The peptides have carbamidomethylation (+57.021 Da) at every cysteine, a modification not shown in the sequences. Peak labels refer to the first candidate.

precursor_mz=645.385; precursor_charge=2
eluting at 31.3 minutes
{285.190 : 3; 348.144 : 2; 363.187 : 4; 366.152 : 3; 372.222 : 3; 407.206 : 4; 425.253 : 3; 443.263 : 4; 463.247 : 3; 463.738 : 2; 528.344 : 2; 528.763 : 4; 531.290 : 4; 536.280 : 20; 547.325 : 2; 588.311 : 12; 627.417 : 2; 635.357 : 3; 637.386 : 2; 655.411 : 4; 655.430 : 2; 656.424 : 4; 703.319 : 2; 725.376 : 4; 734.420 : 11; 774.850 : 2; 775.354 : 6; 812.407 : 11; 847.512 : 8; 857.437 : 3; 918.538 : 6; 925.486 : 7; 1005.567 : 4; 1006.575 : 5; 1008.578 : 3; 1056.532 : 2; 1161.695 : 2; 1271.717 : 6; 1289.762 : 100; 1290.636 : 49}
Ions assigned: y4 (536.280), y5 (635.357), y6 (734.420), y7 (847.512), y8 (918.538), y9 (1005.567), b3 (285.190), b4 (372.222), b5 (443.263), b7 (655.411), b5-H2O (425.253), a7 (627.417)
Peptide call: KGVSALVVPYTR [99%]
Mods: none; Theoretical neutral mass: 1288.7503 Da; Bond coverage: 6 of 11; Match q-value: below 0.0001; Organism: Caulobacter vibrioides; Precursor neutral mass: 1288.755 Da; Residues whose order the peaks leave open: K1-V3, P9-R12

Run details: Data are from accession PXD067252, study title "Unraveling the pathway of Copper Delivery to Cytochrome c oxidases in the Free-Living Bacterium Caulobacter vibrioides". Sample source (organism): Caulobacter vibrioides NA1000. Sample details: strain: NA1000; material: whole cells. The protease used was trypsin. Instrument = timsTOF Pro.